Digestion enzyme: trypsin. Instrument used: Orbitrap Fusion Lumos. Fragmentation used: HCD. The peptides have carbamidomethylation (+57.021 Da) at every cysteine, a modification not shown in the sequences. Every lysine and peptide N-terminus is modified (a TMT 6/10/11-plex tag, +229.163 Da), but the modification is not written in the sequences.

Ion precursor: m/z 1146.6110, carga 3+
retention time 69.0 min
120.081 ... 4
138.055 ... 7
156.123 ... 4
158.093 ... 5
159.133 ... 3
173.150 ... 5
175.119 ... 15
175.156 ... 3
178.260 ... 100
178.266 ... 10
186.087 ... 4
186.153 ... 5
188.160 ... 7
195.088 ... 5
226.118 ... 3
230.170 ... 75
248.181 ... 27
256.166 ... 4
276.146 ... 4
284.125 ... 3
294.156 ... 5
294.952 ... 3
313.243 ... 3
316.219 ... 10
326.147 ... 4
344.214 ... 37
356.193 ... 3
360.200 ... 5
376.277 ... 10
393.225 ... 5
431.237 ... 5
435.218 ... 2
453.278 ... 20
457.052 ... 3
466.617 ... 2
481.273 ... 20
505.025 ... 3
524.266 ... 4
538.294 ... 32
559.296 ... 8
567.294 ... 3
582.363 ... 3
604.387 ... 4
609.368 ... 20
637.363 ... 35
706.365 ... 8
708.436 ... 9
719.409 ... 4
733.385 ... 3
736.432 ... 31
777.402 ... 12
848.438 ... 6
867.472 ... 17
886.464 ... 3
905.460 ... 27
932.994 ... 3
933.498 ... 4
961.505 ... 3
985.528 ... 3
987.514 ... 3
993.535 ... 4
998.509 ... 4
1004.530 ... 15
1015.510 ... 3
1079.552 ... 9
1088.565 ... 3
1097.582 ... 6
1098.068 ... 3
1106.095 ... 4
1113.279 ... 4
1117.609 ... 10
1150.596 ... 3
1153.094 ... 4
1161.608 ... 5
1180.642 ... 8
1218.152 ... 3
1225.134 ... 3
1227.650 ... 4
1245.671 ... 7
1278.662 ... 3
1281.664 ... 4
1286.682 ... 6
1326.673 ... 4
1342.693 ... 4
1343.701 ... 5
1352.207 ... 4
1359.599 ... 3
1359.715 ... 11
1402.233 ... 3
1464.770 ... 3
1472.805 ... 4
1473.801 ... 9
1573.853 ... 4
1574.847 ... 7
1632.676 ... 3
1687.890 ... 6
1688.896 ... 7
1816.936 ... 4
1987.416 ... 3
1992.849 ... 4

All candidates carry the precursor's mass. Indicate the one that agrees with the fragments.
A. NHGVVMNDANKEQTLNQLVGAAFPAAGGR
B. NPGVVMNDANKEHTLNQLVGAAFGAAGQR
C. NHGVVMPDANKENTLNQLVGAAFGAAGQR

Best fit: C
Number of matched b and y ions: 9 for A, 16 for B and 25 for C.

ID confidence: 99%
Marked peaks: 175.119 [y1], 360.200 [y3], 431.237 [y4], 559.296 [y6], 706.365 [y7], 777.402 [y8], 848.438 [y9], 905.460 [y10], 1004.530 [y11], 1117.609 [y12], 1245.671 [y13], 1359.715 [y14], 1472.805 [y15], 1573.853 [y16], 1687.890 [y17], 1816.936 [y18], 344.214 [b1], 481.273 [b2], 538.294 [b3], 637.363 [b4], 736.432 [b5], 867.472 [b6], 1079.552 [b8], 1150.596 [b9], 932.994 [b13^2+], 158.093 [y1-NH3], 1342.693 [y14-NH3], 719.409 [b5-NH3], 1088.565 [b16-NH3^2+], 1286.682 [b20-H2O^2+], 316.219 [a1], 453.278 [a2], 609.368 [a4], 708.436 [a5], 186.087 [internal AN], 195.088 [internal HG], 256.166 [internal GVV], 284.125 [internal PDA], 294.156 [internal HGV], 356.193 [internal LNQ], 393.225 [internal HGVV], 120.081 [imm(F)], 230.170 [cleaved tag], 933.498 [b13^2+ isotope], 1343.701 [y14-NH3 isotope], 1574.847 [y16 isotope], 1688.896 [y17 isotope]